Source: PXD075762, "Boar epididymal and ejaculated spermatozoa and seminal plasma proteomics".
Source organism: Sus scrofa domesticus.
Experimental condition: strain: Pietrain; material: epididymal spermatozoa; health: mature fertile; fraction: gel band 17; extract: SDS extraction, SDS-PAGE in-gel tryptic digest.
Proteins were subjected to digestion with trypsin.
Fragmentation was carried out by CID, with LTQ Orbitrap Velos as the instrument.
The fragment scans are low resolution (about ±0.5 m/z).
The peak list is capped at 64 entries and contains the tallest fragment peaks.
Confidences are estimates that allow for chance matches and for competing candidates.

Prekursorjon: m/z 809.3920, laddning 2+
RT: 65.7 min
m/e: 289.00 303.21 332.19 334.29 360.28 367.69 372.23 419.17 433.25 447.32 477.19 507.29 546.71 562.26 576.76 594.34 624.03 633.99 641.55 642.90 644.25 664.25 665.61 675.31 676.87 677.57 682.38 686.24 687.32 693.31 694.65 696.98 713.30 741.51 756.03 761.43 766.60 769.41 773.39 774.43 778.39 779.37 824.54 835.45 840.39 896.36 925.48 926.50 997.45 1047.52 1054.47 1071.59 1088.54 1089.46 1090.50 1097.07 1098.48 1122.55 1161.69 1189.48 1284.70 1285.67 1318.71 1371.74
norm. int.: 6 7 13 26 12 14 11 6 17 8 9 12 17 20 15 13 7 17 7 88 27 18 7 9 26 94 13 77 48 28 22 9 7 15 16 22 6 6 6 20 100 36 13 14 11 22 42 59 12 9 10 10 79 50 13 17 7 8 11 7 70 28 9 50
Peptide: FVSPVYFTDC[Carbamidomethyl]NLR
Match confidence: 0.99
Modifications: carbamidomethylation on C10 | Calculated monoisotopic mass: 1616.7657 Da | Error: +2.3 ppm | Bond coverage: 8 of 12 | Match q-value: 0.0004 | Measured neutral mass: 1616.769 Da | Order taken from the database: F1-V2, C10-R13
Peak annotations:
ion	m/z
y6	778.39
y5	677.57
y10^2	642.90
y8	1088.54
y11^2	686.24
y10	1284.70
y11	1371.74
y8 13C	1089.46
y7	925.48
y6 13C	779.37
b6	693.31
y10 13C	1285.67
b3	334.29
y6-NH3	761.43
y4	562.26
y9^2	594.34
b7	840.39
y8-NH3	1071.59
b6-H2O	675.31